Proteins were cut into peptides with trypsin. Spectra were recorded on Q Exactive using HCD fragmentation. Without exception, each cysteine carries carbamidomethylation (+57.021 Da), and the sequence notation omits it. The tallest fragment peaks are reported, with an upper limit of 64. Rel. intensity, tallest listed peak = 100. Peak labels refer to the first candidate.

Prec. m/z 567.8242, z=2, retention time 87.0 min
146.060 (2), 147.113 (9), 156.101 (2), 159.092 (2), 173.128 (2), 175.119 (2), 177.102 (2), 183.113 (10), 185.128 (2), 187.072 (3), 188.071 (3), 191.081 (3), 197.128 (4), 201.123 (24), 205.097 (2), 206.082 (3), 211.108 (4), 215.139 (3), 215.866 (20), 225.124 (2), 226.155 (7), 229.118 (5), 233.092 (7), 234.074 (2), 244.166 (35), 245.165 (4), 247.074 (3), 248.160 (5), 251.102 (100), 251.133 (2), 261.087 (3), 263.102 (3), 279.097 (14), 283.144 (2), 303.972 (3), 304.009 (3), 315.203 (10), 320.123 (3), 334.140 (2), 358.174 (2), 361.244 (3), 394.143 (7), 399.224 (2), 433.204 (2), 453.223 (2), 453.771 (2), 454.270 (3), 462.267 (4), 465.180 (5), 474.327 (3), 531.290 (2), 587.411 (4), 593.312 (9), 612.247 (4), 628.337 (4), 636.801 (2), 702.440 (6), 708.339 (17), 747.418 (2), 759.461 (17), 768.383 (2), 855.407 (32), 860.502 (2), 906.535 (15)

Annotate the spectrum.
147.113 y1, 201.123 a2, 211.108 b2-H2O, 229.118 b2, 248.160 y2, 320.123 int. FGD, 358.174 b3-H2O, 361.244 y3, 399.224 int. GDLL, 433.204 b4, 453.771 y8(2+), 474.327 y4, 587.411 y5, 702.440 y6, 759.461 y7, 906.535 y8

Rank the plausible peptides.
EVFGDLLLTK
Certainty: 0.99

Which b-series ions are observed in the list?
b2 and b4.

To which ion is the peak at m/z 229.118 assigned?
The annotation at m/z 229.118 is b2, which stands for the first 2 residues (EV), charge 1+.